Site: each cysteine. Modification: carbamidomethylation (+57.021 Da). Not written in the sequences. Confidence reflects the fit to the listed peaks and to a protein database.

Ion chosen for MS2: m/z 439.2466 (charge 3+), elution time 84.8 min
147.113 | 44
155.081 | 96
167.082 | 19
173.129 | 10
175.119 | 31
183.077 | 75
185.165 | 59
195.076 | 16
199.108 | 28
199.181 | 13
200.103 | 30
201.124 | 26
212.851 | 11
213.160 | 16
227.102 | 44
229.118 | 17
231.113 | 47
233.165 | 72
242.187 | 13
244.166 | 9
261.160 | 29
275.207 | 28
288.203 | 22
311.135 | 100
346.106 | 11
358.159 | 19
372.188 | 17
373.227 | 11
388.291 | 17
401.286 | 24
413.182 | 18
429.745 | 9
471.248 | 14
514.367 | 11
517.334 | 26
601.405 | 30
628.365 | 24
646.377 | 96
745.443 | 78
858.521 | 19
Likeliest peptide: [Glu->pyro-Glu]-EAQFLVEELKK
Conf.: 75%
Other possibilities: another sequence or form (confidence 25%)
Measured neutral mass: 1314.718 Da
Peak assignments:
147.113  y1
275.207  y2
388.291  y3
517.334  y4
646.377  y5
745.443  y6
373.227  y6^2
858.521  y7
183.077  b2
311.135  b3
628.365  y5-18
155.081  a2
185.165  int LV-28
200.103  int AQ
201.124  int VE-28
213.160  int LV
229.118  int VE
233.165  int FL-28
242.187  int LK
261.160  int FL
358.159  int VEE
471.248  int LVEE

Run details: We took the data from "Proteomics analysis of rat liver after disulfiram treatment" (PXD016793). Organism: Rattus norvegicus. Sample details: strain: Sprague-Dawley; material: liver; treatment: none (standard diet alone); dose: 0 mg/kg body weight; medium: standard diet; time: 12 weeks. The enzyme used for digestion was trypsin. Acquisition: HCD on Q Exactive.